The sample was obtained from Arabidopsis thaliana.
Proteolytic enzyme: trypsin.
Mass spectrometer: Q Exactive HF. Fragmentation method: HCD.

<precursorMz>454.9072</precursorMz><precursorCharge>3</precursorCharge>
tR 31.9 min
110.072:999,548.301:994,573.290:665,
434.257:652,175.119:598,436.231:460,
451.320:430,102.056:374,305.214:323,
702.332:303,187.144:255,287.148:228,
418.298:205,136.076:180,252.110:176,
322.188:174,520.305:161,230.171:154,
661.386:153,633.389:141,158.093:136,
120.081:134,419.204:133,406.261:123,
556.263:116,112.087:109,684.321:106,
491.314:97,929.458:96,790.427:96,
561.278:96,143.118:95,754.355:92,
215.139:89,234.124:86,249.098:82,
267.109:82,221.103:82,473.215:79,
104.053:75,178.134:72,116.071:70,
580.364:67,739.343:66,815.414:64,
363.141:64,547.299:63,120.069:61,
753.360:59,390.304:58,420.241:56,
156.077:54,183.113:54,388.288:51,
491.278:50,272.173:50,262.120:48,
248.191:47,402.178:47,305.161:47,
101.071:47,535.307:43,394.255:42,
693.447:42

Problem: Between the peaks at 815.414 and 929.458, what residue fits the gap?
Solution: The two peaks differ by 114.044; this matches asparagine (N), residue mass 114.043.

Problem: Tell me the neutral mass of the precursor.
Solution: 1361.700 Da, which is the difference m/z − 1.00728 multiplied by 3.

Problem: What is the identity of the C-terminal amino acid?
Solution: R, arginine.

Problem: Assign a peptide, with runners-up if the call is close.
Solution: [TMTpro]-ENLEHNFR (confidence 0.99)

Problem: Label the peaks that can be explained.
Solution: immonium H 110.072, b2 548.301, y4 573.290, b1 434.257, y1 175.119, y3 436.231, immonium E 102.056, tag ion 305.214, y5 702.332, y4^2+ 287.148, int. HN 252.110, y2 322.188, a2 520.305, b3 661.386, a3 633.389, y1-NH3 158.093, immonium F 120.081, y3-NH3 419.204, a1 406.261, y4-NH3 556.263, immonium R-NH3 112.087, y5-H2O 684.321, y7 929.458, b4 790.427, int. NF-CO 234.124, int. EH-H2O 249.098, int. EH 267.109, y6 815.414, int. NF 262.120, y2-NH3 305.161

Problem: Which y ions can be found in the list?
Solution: y1, y2, y3, y4, y5, y6 and y7.